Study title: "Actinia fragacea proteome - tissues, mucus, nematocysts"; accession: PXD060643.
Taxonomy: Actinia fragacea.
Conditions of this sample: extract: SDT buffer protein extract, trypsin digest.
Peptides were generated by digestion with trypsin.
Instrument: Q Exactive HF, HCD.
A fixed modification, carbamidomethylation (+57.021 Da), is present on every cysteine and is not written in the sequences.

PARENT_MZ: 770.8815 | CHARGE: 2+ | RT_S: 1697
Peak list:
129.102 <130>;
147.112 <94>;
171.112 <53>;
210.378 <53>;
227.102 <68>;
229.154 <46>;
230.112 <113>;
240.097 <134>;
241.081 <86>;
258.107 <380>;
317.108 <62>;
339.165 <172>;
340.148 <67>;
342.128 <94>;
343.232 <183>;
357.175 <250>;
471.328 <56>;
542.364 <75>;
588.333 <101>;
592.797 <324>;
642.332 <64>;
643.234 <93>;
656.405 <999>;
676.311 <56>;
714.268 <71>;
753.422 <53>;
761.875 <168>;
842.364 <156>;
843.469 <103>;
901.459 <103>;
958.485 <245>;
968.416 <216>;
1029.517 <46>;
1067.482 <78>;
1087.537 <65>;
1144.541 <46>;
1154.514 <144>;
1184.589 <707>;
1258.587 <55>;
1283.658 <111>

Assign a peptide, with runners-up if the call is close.
1. QEVPEDWDAKPVK [99%]

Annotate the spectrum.
y1-H2O (129.102), y1 (147.112), internal PE (227.102), y2-NH3 (229.154), a2 (230.112), b2-H2O (240.097), b2-NH3 (241.081), b2 (258.107), b3-H2O (339.165), b3-NH3 (340.148), internal PED (342.128), y3 (343.232), b3 (357.175), y4 (471.328), y5 (542.364), y10^2 (592.797), y11^2 (642.332), internal PEDWD (643.234), internal PEDWDA (714.268), parent-H2O^2 (761.875), y7 (843.469), y9 (1087.537), y10 (1184.589), y11 (1283.658)

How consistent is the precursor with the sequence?
The theoretical m/z is 770.8857, which gives an error of -5.5 ppm.

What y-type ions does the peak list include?
y1, y3, y4, y5, y7, y9, y10 and y11.

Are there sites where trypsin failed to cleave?
None.